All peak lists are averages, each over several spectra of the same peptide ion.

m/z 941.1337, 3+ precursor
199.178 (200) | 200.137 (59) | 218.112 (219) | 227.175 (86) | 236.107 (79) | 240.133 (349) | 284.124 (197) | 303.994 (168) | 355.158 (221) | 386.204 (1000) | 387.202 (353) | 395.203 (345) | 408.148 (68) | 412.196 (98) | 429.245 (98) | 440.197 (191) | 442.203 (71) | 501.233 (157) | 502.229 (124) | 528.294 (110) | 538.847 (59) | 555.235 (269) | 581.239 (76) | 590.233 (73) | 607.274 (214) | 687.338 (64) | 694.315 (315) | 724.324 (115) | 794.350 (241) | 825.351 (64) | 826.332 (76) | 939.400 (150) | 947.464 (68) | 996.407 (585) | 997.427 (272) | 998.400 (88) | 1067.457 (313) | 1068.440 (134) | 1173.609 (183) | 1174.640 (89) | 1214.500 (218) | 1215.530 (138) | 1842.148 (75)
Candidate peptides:
- LISDVSAKPVYISSFFAGNMSPDGYR (90%)
Monoisotopic mass: 2820.3793 Da | Intensity explained: 40% | Taxon: Escherichia coli | Stretches of unproven order: S3-D4, S6-Y11, I12-F15, P22-D23, G24-R26
Ions assigned: 199.178 = a2, 227.175 = b2, 395.203 = y3, 429.245 = b4, 528.294 = b5, 607.274 = y5, 694.315 = y6, 825.351 = y7, 939.400 = y8, 947.464 = y17-NH3^2+, 996.407 = y9, 997.427 = y9 isotope, 1067.457 = y10, 1173.609 = b11, 1214.500 = y11

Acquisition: Derived from Escherichia coli. Fragmentation was carried out by HCD.